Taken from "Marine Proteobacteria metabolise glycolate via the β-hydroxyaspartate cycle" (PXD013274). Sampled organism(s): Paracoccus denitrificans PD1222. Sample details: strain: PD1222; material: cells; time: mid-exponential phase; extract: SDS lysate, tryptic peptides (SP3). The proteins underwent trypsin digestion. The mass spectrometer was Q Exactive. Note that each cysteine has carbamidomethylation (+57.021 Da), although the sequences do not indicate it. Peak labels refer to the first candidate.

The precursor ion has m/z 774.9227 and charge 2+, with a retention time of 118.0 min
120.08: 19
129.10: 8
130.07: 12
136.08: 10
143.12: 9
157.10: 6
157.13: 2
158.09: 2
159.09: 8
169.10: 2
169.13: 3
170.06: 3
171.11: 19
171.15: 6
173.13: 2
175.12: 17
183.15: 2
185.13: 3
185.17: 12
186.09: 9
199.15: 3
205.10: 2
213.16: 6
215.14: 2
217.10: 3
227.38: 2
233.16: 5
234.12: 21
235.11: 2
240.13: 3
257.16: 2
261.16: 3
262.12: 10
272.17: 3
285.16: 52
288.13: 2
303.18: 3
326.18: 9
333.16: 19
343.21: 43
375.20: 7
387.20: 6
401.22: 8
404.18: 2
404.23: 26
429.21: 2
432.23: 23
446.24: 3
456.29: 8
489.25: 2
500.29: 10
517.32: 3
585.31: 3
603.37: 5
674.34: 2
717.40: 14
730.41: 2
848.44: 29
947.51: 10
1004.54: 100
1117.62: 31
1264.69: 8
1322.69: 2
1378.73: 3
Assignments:
ion	m/z
y1 +R	175.12
y3 +PA	343.21
y4 +L	456.29
y5 +F	603.37
y6 +N	717.40
y7 +M	848.44
y8 +V	947.51
y9 +G	1004.54
y10 +I	1117.62
y11 +F	1264.69
y12 +N	1378.73
b2 +VA	171.11
b3 +N	285.16
b4 +F	432.23
y1-NH3	158.09
y3-NH3	326.18
b6-NH3	585.31
a2	143.12
a3	257.16
a4	404.23
internal-GV-CO	129.10
internal-GV	157.10
internal-PA	169.10
internal-AN	186.09
internal-FI-CO	233.16
internal-NF-CO	234.12
internal-FI	261.16
internal-NF	262.12
internal-ANF	333.16
internal-NFI	375.20
internal-ANFI	446.24
Imm-F	120.08
What it could be: {"VANFIGVMNFLPAR": 0.99}
Molecular formula: C72H113N19O17S; Bond coverage: 11 of 13; Protein: ABC transporter related protein (Pden_4066, A1B9D8); Location: 242-255; Taxon: Paracoccus denitrificans